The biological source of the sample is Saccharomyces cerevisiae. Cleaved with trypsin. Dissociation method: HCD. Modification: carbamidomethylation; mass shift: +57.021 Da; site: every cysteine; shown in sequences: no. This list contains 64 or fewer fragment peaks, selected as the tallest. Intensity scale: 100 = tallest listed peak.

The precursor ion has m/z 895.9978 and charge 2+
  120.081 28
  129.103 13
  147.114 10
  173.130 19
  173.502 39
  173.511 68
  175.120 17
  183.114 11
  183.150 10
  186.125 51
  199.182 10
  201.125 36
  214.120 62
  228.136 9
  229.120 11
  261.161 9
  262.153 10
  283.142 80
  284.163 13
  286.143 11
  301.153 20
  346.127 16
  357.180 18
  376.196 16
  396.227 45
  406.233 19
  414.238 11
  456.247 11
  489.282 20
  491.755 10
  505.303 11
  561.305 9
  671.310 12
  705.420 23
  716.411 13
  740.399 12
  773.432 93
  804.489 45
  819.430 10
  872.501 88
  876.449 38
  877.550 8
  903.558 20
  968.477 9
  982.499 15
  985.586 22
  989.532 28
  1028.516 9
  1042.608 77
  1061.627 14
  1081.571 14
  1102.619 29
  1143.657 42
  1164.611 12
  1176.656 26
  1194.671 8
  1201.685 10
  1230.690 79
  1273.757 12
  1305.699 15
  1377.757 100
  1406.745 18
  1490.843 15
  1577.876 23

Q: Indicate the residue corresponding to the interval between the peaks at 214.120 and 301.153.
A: The residue matching the gap of 87.033 is serine (S), residue mass 87.032.

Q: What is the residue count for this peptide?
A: 17 residues in total.

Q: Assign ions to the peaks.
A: {"120.08": "Imm-F", "173.13": "SI-28 internal", "175.12": "y1", "183.11": "SI-18 internal", "186.13": "a2", "201.13": "SI internal", "214.12": "b2", "228.14": "NI internal", "261.16": "IF internal", "262.15": "y2", "283.14": "b3-18", "301.15": "b3", "376.20": "y3", "396.23": "b4-18", "414.24": "b4", "489.28": "y4", "561.31": "b5", "716.41": "y6", "773.43": "y7", "872.50": "y8", "985.59": "y9", "1042.61": "y10", "1143.66": "y11", "1230.69": "y12", "1377.76": "y13", "1490.84": "y14", "1577.88": "y15"}

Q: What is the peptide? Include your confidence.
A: NVSIFSTGIVGNILNSR
How sure: near certain, 99%

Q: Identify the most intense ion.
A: The ion observed at m/z 1377.757 is y13. It represents the last 13 residues (FSTGIVGNILNSR), charge 1+.

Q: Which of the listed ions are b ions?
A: b2, b3, b4 and b5.

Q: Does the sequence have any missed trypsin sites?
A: No missed sites.

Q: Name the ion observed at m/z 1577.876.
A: m/z 1577.876 corresponds to y15, i.e. the last 15 residues (SIFSTGIVGNILNSR), charge 1+.